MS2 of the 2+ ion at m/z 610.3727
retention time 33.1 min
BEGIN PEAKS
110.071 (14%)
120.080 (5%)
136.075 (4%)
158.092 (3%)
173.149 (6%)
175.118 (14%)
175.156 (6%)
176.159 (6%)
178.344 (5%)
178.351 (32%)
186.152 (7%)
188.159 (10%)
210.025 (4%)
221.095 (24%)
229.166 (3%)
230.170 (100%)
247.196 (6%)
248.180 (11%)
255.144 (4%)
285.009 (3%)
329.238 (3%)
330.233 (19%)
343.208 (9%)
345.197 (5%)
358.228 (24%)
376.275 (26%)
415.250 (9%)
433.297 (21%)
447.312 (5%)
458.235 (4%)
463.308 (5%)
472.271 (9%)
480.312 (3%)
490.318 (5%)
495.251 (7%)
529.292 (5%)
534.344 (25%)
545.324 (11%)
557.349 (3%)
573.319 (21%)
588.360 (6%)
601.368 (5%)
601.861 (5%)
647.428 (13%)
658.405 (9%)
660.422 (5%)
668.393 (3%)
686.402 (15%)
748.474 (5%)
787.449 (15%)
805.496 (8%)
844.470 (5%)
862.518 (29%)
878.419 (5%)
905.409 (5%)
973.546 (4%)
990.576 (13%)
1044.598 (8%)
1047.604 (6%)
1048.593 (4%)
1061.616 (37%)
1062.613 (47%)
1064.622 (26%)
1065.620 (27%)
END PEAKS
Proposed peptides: {"[TMT6plex]-QGGTLTGK[TMT6plex]": "confident"}
Modifications: a TMT 6/10/11-plex tag on the N-terminus and a TMT 6/10/11-plex tag on K8 | Theoretical neutral mass: 1218.7338 Da | Precursor error: -2.4 ppm | Explained intensity: 48% | Cleavages seen: 7 of 7 | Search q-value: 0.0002 | Precursor neutral mass: 1218.731 Da
Assigned peaks:
BEGIN PEAKS
110.071 (14%) (?)
120.080 (5%) (?)
136.075 (4%) (?)
158.092 (3%) (?)
173.149 (6%) (?)
175.118 (14%) (?)
175.156 (6%) (?)
176.159 (6%) (?)
178.344 (5%) (?)
178.351 (32%) (?)
186.152 (7%) (?)
188.159 (10%) (?)
210.025 (4%) (?)
221.095 (24%) (?)
229.166 (3%) (?)
230.170 (100%) (intact tag)
247.196 (6%) (?)
248.180 (11%) (?)
255.144 (4%) (?)
285.009 (3%) (?)
329.238 (3%) (?)
330.233 (19%) (a1)
343.208 (9%) (?)
345.197 (5%) (?)
358.228 (24%) (b1)
376.275 (26%) (y1)
415.250 (9%) (b2)
433.297 (21%) (y2)
447.312 (5%) (?)
458.235 (4%) (?)
463.308 (5%) (?)
472.271 (9%) (b3)
480.312 (3%) (?)
490.318 (5%) (?)
495.251 (7%) (?)
529.292 (5%) (?)
534.344 (25%) (y3)
545.324 (11%) (a4)
557.349 (3%) (?)
573.319 (21%) (b4)
588.360 (6%) (?)
601.368 (5%) (prec-H2O(2+))
601.861 (5%) (prec-NH3(2+))
647.428 (13%) (y4)
658.405 (9%) (a5)
660.422 (5%) (?)
668.393 (3%) (b5-H2O)
686.402 (15%) (b5)
748.474 (5%) (y5)
787.449 (15%) (b6)
805.496 (8%) (y6)
844.470 (5%) (b7)
862.518 (29%) (y7)
878.419 (5%) (?)
905.409 (5%) (?)
973.546 (4%) (?)
990.576 (13%) (?)
1044.598 (8%) (?)
1047.604 (6%) (?)
1048.593 (4%) (?)
1061.616 (37%) (?)
1062.613 (47%) (?)
1064.622 (26%) (?)
1065.620 (27%) (?)
END PEAKS

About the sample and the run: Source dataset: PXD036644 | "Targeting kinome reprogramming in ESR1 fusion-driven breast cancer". Species in the dataset: Homo sapiens and Mus musculus. The sample: material: patient-derived xenograft tumor; clinical group: ER-positive breast cancer; fraction: 04. Digestion protease: trypsin. Spectra from LTQ Orbitrap, fragmentation method HCD.